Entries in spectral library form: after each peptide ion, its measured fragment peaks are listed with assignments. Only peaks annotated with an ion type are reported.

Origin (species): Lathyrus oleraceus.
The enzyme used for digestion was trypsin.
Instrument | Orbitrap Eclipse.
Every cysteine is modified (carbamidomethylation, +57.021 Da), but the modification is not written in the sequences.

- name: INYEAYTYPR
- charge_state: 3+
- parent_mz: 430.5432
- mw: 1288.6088
|MZ|rel_int|ion|
|---:|---:|---:|
|102.0548|16|immonium E|
|136.0753|999|immonium Y|
|158.0920|27|y1-NH3|
|175.1189|189|y1|
|200.1392|17|a2|
|201.0864|16|internal-EA|
|211.1078|31|b2-NH3|
|228.1344|135|b2|
|237.1236|114|internal-YT-CO|
|247.1075|14|internal-YT-H2O|
|250.1187|132|internal-NY-CO|
|255.1453|184|y2-NH3|
|265.1182|88|internal-YT|
|272.1718|396|y2|
|278.1137|101|internal-NY|
|293.1134|85|internal-YE|
|364.1504|80|internal-YEA|
|376.6917|13|y6-H2O^2|
|391.1978|64|b3|
|407.1563|92|internal-NYE|
|418.2104|27|y3-NH3|
|435.2353|241|y3|
|478.1931|72|internal-NYEA|
|518.2719|23|y4-H2O|
|520.2415|24|b4|
|536.2829|474|y4|
|573.2657|13|b5-H2O|
|574.2543|16|b5-NH3|
|591.2770|21|b5|
|681.3353|69|y5-H2O|
|699.3449|65|y5|
|752.3709|131|y6-H2O|
|770.3818|43|y6|
|881.4124|75|y7-H2O|
|899.4260|24|y7|
ID confidence: highly likely, 85%
Next best: LNYEAYTYPR, less likely, 15%

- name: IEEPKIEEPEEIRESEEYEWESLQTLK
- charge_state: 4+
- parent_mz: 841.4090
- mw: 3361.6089
|MZ|rel_int|ion|
|---:|---:|---:|
|129.1020|123|y1-H2O|
|130.0863|66|y1-NH3|
|136.0756|493|immonium Y|
|147.1127|110|y1|
|159.0915|724|immonium W|
|215.1394|186|a2|
|226.1559|180|internal-PK|
|243.1347|193|b2|
|260.1971|80|y2|
|288.1342|70|internal-EW-CO|
|316.1297|84|internal-EW|
|361.2448|218|y3|
|372.1765|92|b3|
|472.2810|70|y4-NH3|
|489.3036|138|y4|
|494.2614|150|y8-NH3^2|
|502.7756|66|y8^2|
|597.3251|171|b5|
|602.3882|200|y5|
|689.4200|877|y6|
|710.4112|105|b6|
|800.4504|163|y7-H2O|
|818.4628|862|y7|
|839.4498|98|b7|
|968.4951|207|b8|
|969.4760|278|b16^2|
|1004.5410|659|y8|
|1020.4940|120|y16^2|
|1033.9916|999|b17^2|
|1106.5122|73|b18-H2O^2|
|1115.5272|454|b18^2|
|1133.5774|120|y9|
|1171.0349|66|b19-H2O^2|
|1180.0459|972|b19^2|
|1273.0746|121|b20^2|
ID confidence: almost certain, 99%

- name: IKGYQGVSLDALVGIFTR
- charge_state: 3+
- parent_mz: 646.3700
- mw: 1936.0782
|MZ|rel_int|ion|
|---:|---:|---:|
|120.0802|57|immonium F|
|136.0749|34|immonium Y|
|173.1279|54|internal-SL-CO|
|175.1183|58|y1|
|201.1226|29|internal-SL|
|242.1855|16|b2|
|259.1397|28|y2-NH3|
|276.1663|32|y2|
|300.1550|25|internal-LDA|
|316.1503|53|internal-SLD|
|387.1878|23|internal-SLDA|
|406.2091|31|y3-NH3|
|423.2349|112|y3|
|477.2455|19|internal-KGYQ|
|531.2862|53|b10^2|
|536.3193|110|y4|
|566.8044|30|b11^2|
|576.3155|18|y5-NH3|
|590.3287|25|b5|
|593.3414|999|y5|
|692.4099|591|y6|
|718.4236|16|a7|
|746.4194|85|b7|
|805.4942|139|y7|
|815.4481|33|b8-H2O|
|833.4493|60|b8|
|876.5297|80|y8|
|946.5318|25|b9|
|991.5568|99|y9|
|1061.5635|85|b10|
|1114.5901|27|b11-H2O|
|1132.6007|266|b11|
|1191.6727|20|y11|
|1227.6787|19|b12-H2O|
|1245.6860|125|b12|
ID confidence: almost certain, 98%

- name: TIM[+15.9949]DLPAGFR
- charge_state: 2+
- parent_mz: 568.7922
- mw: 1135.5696
|MZ|rel_int|ion|
|---:|---:|---:|
|86.0961|51|immonium L/I|
|120.0806|29|immonium F|
|175.1188|47|y1|
|187.1439|844|a2|
|197.1281|19|b2-H2O|
|215.1388|166|b2|
|226.1183|13|internal-PAG|
|261.1263|19|internal-IM[+15.9949]|
|263.0695|184|internal-M[+15.9949]D|
|274.1532|25|y5^2|
|362.1768|50|b3|
|376.1536|183|internal-IM[+15.9949]D|
|379.2083|30|y3|
|429.7268|60|y8-CH4SO^2|
|450.2457|38|y4|
|459.1903|43|b4-H2O|
|461.7261|50|y8^2|
|477.2011|101|b4|
|486.2707|16|y9-CH4SO^2|
|518.2661|29|y9^2|
|526.2844|13|b5-CH4SO|
|530.2723|53|y5-NH3|
|536.7921|46|prec-CH4SO^2|
|547.2985|999|y5|
|572.2751|15|b5-H2O|
|660.3817|350|y6|
|775.4081|339|y7|
|858.4446|439|y8-CH4SO|
|904.4339|16|y8-H2O|
|922.4417|422|y8|
ID confidence: almost certain, 99%